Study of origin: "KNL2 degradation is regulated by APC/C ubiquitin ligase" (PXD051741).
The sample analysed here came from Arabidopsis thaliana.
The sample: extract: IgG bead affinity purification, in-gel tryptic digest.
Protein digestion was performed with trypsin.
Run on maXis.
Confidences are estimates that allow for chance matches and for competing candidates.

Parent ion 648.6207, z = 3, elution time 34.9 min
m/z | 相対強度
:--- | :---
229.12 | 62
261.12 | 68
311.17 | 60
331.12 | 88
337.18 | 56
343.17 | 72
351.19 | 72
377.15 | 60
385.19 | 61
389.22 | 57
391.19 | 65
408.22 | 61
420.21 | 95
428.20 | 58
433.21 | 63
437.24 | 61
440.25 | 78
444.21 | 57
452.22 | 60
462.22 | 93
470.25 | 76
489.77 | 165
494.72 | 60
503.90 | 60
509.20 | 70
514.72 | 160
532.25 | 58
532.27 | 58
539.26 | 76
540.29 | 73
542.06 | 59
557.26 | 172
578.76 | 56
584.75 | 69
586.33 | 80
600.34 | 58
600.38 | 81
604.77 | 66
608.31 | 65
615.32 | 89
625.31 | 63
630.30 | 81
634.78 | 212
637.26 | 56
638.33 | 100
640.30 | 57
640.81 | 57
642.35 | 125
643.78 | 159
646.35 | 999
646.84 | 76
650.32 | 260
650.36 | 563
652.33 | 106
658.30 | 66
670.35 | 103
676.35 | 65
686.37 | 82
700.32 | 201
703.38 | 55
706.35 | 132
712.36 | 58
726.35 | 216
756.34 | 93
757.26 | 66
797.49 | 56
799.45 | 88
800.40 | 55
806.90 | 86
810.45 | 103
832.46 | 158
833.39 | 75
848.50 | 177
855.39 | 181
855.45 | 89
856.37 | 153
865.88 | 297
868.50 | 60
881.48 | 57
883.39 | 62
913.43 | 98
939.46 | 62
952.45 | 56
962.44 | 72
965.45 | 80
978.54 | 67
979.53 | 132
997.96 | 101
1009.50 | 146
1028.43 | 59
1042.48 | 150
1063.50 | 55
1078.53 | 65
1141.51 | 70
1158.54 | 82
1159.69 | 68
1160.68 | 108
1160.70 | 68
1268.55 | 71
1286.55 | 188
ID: DVSDQIEDEDQLHGTDK (confidence 90%)
Modifications: none; Calculated monoisotopic mass: 1942.8392 Da; Neutral mass: 1942.840 Da
Fragment annotation: 634.78 y11-H2O^2+, 700.32 y12^2+, 1286.55 y11, 557.26 y5, 643.78 y11^2+, 856.37 y15-H2O^2+, 1042.48 y9, 652.33 y6-H2O, 670.35 y6, 913.43 y8, 420.21 y4, 630.30 a6, 539.26 y5-H2O, 1268.55 y11-H2O, 658.30 b6, 391.19 y7-NH3^2+, 640.30 b6-H2O